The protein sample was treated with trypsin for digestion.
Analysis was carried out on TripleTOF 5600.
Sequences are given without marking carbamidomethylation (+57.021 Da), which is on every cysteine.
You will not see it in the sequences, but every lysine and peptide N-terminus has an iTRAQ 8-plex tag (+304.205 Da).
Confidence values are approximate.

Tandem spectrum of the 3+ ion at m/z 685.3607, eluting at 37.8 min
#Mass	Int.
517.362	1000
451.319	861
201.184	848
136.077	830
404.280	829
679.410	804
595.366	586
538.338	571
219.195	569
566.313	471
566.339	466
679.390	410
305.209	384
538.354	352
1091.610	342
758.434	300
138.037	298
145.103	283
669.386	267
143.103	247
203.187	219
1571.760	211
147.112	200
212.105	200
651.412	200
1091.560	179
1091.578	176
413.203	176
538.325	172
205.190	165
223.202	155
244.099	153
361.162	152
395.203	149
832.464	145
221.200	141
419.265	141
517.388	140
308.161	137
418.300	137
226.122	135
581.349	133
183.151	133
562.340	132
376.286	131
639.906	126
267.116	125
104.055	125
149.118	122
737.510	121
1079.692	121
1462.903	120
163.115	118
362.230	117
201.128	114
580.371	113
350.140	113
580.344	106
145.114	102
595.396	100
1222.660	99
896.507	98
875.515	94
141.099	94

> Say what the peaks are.
451.319 y1 | 136.077 immonium Y | 679.410 b4 | 566.313 b3 | 538.354 y2 | 1091.610 b8 | 669.386 y3 | 651.412 a4 | 413.203 PISD internal | 538.325 a3 | 832.464 y4 | 104.055 immonium M | 362.230 b1 | 1222.660 b9

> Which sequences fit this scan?
  GGFLPISDMYMSK | 99%